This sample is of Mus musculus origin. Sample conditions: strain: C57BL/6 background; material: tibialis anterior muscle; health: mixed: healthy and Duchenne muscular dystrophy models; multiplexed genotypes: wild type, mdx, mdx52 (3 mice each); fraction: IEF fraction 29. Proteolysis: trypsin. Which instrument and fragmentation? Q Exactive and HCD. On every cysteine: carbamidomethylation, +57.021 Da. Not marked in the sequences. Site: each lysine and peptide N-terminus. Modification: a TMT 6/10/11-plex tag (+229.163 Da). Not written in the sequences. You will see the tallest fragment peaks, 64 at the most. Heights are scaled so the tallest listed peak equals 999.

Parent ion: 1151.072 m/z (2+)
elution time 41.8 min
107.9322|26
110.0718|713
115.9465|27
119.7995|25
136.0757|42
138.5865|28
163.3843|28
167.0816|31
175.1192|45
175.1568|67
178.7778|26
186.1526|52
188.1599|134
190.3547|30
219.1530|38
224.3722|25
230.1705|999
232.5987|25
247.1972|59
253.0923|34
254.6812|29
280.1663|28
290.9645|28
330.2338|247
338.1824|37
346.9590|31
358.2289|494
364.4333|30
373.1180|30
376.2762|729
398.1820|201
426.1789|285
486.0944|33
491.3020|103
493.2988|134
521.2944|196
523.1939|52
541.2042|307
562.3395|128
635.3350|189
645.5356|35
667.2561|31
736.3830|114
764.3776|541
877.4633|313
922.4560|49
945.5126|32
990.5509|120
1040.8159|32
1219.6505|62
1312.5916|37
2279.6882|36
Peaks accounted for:
mz,ion
136.0757,imm(Y)
230.1705,tag ion
330.2338,a1+
358.2289,b1+
376.2762,y1+
491.3020,y2+
493.2988,a2+
521.2944,b2+
562.3395,y3+
635.3350,b3+
736.3830,a4+
764.3776,b4+
877.4633,b5+
922.4560,y6+
990.5509,b6+
1219.6505,b8+
What it could be:
- QYNEILTQCCAEADK: 0.99
Modifications: only the fixed ones | Molecular formula: C91[13C]8H159N23[15N]2O33S2 | Share of listed intensity explained: 62% | Backbone bonds with an ion: 11 of 14 | From protein: Albumin (Alb, P07724) | Organism: Mus musculus | Observed mass: 2300.129 Da | Residues whose order the peaks leave open: T7-Q8, C10-E12